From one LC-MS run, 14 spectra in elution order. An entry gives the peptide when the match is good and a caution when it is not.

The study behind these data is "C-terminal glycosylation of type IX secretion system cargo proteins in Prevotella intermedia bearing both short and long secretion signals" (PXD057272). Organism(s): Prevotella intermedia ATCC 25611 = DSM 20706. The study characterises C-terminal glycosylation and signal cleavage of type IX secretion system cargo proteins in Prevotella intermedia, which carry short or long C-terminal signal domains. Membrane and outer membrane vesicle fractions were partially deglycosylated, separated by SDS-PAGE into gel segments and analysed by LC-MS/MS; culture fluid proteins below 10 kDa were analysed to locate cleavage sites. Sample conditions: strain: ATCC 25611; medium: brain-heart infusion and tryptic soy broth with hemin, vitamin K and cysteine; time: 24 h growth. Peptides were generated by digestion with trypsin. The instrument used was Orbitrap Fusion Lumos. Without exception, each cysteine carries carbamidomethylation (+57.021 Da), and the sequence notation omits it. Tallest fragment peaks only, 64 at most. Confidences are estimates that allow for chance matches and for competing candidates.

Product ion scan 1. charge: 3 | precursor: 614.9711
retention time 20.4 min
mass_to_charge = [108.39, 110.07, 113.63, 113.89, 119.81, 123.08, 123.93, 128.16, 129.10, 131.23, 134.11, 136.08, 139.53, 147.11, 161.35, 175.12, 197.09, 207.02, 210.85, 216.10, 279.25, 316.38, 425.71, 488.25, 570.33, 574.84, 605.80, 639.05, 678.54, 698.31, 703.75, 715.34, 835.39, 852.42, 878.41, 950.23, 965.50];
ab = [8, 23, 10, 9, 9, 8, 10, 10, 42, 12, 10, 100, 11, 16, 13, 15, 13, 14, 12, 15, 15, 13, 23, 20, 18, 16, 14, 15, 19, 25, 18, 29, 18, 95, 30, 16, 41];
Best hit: TNEKNQYLGYNNEKK
Match confidence: strong
Calculated mass: 1841.8908 Da | Precursor error: +0.4 ppm
Fragment ions:
  129.10 y1-H2O
  136.08 imm Y
  147.11 y1
  216.10 b2
  698.31 b6-NH3
  715.34 b6
  835.39 y7-NH3
  852.42 y7
  878.41 b7
  965.50 y8

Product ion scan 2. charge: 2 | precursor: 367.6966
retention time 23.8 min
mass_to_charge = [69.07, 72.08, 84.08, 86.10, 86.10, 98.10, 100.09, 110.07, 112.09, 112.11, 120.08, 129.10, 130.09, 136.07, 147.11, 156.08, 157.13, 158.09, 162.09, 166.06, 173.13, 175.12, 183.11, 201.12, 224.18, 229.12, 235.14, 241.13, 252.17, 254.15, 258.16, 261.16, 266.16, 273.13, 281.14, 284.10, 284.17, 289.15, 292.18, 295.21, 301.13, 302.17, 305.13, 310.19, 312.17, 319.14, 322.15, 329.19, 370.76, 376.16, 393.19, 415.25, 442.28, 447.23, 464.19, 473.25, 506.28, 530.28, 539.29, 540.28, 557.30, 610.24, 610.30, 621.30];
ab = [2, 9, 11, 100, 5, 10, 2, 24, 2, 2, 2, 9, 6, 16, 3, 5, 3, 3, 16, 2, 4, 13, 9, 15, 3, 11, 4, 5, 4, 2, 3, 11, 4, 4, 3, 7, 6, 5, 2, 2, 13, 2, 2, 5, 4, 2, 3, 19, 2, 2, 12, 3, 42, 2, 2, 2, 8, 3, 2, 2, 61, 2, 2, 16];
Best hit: unidentified

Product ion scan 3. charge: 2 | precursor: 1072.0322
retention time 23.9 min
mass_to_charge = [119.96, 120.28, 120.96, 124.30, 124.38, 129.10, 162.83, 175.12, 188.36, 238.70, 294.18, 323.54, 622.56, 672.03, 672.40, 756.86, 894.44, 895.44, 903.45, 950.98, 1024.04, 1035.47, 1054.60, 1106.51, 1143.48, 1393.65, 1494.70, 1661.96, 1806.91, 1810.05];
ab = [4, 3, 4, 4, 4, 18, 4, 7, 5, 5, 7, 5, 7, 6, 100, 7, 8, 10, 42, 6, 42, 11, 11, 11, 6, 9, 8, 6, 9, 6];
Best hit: unassigned

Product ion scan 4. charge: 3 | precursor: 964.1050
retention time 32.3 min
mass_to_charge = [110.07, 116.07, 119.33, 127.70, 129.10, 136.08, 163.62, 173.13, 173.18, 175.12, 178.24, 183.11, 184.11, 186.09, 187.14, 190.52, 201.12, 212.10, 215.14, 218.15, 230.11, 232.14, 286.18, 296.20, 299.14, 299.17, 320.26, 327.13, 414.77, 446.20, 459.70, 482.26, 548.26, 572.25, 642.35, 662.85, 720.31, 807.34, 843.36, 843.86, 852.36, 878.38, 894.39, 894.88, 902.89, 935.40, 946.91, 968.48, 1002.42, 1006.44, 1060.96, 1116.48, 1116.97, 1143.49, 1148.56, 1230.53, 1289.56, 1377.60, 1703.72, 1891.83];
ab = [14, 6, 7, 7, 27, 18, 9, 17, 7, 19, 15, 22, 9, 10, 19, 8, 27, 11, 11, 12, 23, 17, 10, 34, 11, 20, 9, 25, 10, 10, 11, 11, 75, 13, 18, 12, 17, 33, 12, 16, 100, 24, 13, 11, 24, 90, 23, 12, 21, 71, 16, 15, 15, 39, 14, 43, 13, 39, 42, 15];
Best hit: not identified

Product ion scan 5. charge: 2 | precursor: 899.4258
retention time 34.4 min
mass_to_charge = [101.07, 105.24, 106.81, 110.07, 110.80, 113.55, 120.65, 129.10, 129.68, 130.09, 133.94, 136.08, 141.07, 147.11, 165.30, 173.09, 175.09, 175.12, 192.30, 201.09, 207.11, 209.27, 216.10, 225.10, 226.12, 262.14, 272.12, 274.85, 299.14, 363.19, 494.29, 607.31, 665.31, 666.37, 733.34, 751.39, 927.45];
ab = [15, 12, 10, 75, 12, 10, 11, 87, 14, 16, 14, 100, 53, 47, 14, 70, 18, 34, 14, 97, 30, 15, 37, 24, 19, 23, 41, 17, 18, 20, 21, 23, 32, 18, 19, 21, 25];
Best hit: no peptide assigned

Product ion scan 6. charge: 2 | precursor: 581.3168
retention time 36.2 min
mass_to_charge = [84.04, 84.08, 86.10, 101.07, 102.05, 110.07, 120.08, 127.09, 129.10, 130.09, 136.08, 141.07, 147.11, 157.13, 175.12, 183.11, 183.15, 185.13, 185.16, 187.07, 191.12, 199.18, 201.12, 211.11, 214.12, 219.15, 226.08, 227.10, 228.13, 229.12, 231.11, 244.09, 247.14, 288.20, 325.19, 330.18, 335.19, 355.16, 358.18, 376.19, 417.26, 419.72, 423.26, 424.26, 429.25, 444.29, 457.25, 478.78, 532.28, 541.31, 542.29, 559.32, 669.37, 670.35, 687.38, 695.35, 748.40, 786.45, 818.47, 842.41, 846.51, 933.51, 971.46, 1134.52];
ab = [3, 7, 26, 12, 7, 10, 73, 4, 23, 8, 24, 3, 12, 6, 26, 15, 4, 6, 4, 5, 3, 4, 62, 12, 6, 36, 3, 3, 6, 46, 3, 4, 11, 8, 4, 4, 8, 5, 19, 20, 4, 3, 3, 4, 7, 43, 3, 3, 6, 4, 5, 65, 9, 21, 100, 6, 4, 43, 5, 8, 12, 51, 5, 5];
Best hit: unidentified
Seems to contain ions of: LAFM(ox)QYEFYDNKR/3 at m/z 580.94, with y1 175.12, b2 185.13, y3 417.26, y4 532.28, y5 695.35, y6 842.41, y7 971.46, y8 1134.52

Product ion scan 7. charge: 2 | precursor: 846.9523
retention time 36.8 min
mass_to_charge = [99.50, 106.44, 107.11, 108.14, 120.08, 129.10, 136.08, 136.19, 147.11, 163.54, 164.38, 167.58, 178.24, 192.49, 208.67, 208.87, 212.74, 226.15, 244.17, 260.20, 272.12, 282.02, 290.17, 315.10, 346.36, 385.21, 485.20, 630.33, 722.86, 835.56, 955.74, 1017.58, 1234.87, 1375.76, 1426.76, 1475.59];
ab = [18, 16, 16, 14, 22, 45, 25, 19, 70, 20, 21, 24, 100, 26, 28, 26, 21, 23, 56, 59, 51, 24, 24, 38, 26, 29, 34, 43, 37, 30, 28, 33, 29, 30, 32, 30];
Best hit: unidentified

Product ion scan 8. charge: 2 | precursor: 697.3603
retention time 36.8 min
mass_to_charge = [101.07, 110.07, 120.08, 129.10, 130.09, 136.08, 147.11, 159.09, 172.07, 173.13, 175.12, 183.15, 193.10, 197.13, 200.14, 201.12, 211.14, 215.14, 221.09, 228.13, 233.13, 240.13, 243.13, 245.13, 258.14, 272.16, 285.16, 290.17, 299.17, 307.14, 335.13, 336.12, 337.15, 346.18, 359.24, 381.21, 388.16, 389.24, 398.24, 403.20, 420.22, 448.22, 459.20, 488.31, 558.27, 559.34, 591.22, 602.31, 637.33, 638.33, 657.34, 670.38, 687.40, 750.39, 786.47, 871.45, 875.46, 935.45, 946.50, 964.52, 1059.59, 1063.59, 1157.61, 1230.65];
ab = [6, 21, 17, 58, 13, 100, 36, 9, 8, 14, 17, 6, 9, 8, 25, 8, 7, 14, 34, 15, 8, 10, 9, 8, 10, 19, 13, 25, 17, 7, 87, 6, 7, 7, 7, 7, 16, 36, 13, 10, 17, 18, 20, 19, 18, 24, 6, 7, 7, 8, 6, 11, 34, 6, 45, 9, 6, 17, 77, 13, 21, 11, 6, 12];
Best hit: unknown

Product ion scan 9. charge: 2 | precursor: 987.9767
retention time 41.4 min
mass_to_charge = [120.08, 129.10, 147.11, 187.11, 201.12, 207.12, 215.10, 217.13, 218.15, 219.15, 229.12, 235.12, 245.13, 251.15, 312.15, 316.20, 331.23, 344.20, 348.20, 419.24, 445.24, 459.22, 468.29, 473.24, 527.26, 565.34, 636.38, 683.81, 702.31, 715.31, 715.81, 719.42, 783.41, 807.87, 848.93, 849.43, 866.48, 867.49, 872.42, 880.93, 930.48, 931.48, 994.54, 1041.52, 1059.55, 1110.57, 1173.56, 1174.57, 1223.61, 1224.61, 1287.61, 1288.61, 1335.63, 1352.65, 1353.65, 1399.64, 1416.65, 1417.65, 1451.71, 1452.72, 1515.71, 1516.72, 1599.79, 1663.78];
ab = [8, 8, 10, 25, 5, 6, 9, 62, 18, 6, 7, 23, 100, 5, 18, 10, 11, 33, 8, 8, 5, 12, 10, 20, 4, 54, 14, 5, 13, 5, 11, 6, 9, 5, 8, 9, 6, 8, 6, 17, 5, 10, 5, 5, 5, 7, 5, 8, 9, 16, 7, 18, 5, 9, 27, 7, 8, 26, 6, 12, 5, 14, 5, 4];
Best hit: DVPFVENDQFM(ox)APHIAK as its M+1 isotope
Match confidence: strong
Calculated mass: 1972.9353 Da
Fragment ions:
  120.08 imm F
  129.10 y1-H2O
  147.11 y1
  187.11 a2
  201.12 y2-NH3
  215.10 b2
  218.15 y2
  312.15 b3
  331.23 y3
  344.20 int VPF
  348.20 int PHI
  419.24 int APHI
  459.22 b4
  468.29 y4
  473.24 int PFVE
  565.34 y5
  636.38 y6
  702.31 int PFVEND
  719.42 y7-CH4SO
  783.41 y7
  866.48 y8-CH4SO
  867.49 y8-CH4SO M+1
  930.48 y8
  931.48 y8 M+1
  994.54 y9-CH4SO
  1041.52 y9-NH3
  1173.56 y10
  1174.57 y10 M+1
  1223.61 y11-CH4SO
  1224.61 y11-CH4SO M+1
  1287.61 y11
  1288.61 y11 M+1
  1352.65 y12-CH4SO
  1353.65 y12-CH4SO M+1
  1399.64 y12-NH3
  1416.65 y12
  1417.65 y12 M+1
  1515.71 y13
  1516.72 y13 M+1

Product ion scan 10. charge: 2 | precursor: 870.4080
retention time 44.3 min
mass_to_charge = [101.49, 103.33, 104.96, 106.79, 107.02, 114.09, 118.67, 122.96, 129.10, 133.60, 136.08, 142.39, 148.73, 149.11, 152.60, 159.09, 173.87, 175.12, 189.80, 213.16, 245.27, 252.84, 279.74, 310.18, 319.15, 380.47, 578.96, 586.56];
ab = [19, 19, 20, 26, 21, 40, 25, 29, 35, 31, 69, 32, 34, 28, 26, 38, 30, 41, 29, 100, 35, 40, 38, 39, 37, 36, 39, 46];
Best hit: unknown

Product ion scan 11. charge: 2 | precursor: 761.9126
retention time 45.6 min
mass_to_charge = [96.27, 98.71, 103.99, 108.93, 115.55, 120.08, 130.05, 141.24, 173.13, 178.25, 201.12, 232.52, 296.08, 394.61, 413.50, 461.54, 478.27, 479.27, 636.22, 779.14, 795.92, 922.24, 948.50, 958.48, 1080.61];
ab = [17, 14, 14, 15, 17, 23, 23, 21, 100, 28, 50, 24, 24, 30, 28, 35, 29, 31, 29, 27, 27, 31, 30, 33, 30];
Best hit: TVAELGTPYILMSK
Match confidence: weak
Fragment ions:
  173.13 a2
  201.12 b2
  478.27 y4

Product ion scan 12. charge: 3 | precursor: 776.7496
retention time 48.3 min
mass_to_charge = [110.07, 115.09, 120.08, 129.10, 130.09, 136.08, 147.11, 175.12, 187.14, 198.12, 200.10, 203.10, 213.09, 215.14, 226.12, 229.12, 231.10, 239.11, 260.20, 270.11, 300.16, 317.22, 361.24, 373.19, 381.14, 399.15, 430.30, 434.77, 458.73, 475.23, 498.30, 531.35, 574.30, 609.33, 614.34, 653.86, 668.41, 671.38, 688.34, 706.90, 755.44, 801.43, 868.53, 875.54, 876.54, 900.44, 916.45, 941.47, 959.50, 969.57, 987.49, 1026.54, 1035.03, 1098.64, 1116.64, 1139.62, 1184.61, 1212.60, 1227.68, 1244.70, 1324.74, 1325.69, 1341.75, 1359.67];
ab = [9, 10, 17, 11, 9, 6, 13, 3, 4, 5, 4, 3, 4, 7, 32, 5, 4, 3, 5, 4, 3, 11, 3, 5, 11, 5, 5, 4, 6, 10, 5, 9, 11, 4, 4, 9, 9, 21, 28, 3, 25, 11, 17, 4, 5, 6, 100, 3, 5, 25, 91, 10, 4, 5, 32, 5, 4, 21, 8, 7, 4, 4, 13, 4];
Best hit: no confident match

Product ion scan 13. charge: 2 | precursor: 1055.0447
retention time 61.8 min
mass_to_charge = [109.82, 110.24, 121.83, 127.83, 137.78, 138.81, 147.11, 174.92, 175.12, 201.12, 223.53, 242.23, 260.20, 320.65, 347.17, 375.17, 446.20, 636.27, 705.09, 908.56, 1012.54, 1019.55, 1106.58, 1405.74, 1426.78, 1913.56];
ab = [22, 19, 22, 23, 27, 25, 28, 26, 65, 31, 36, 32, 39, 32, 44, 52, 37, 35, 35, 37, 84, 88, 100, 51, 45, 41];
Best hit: none found

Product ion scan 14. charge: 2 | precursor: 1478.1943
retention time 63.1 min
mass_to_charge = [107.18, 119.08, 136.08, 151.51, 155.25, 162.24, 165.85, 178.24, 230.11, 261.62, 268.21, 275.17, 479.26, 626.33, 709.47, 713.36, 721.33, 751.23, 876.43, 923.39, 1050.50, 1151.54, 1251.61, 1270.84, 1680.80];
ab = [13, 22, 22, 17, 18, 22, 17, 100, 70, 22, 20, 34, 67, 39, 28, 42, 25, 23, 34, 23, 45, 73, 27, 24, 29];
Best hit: unknown
Seems to contain ions of: TQYGLGDGSYLSDLSFVTSSYSFGFGAK/2 at m/z 1477.69, with b2 230.11, y3 275.17, y5 479.26, y6 626.33, y7 713.36, y8 876.43, y11 1151.54